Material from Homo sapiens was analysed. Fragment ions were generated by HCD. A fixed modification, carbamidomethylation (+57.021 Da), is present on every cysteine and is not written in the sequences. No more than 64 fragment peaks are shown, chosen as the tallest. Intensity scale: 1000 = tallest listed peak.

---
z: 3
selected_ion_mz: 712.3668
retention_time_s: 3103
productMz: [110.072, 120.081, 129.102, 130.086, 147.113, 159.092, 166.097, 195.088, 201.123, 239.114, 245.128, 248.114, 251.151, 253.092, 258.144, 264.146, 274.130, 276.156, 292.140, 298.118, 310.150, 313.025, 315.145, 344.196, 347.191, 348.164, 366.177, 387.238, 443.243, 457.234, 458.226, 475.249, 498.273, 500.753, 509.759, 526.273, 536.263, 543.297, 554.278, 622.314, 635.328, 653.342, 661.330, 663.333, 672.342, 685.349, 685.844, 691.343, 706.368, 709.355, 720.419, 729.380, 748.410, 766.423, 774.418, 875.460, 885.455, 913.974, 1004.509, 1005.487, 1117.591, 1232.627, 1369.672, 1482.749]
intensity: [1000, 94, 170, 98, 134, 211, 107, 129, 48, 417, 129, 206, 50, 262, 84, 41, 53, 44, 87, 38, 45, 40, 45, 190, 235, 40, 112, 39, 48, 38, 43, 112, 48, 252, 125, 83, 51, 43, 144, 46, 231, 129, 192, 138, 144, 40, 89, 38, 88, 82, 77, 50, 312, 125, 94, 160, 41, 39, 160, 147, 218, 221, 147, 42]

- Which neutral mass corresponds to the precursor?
  Applying (m/z − 1.00728) × 3 yields 2134.079 Da.

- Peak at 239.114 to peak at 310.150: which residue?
  Gap of 71.036 observed, consistent with residue mass 71.037 for alanine (A).

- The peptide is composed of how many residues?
  Peptide length = 18 residues.

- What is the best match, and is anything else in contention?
    HTAPFVIHDIETLWQAEK, probability 0.99

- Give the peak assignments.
  imm H = 110.07, imm F = 120.08, y1-H2O = 129.10, y1-NH3 = 130.09, y1 = 147.11, imm W = 159.09, b2 = 239.11, internal-PF = 245.13, internal-IH = 251.15, internal-HD = 253.09, y2-H2O = 258.14, y2 = 276.16, b3-H2O = 292.14, b3 = 310.15, internal-WQ = 315.15, internal-PFV = 344.20, y3 = 347.19, internal-IHD = 366.18, b8-H2O^2 = 443.24, y4-H2O = 457.23, y4-NH3 = 458.23, y4 = 475.25, b9-H2O^2 = 500.75, b9^2 = 509.76, a5 = 526.27, b5-H2O = 536.26, b5 = 554.28, b6-H2O = 635.33, b6 = 653.34, y5 = 661.33, b12-H2O^2 = 672.34, y11^2 = 685.35, precursor-H2O^3 = 706.37, b7-H2O = 748.41, b7 = 766.42, y6 = 774.42, y7 = 875.46, y8 = 1004.51, y9 = 1117.59, y10 = 1232.63, y11 = 1369.67, y12 = 1482.75

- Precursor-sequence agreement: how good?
  Error -2.9 ppm vs. calculated m/z 712.3689.

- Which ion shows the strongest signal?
  The ion at m/z 110.072 is imm H, corresponding to the immonium ion of histidine.

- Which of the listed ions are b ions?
  b2, b3, b5, b6, b7 and b9.

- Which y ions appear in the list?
  y1, y2, y3, y4, y5, y6, y7, y8, y9, y10, y11 and y12.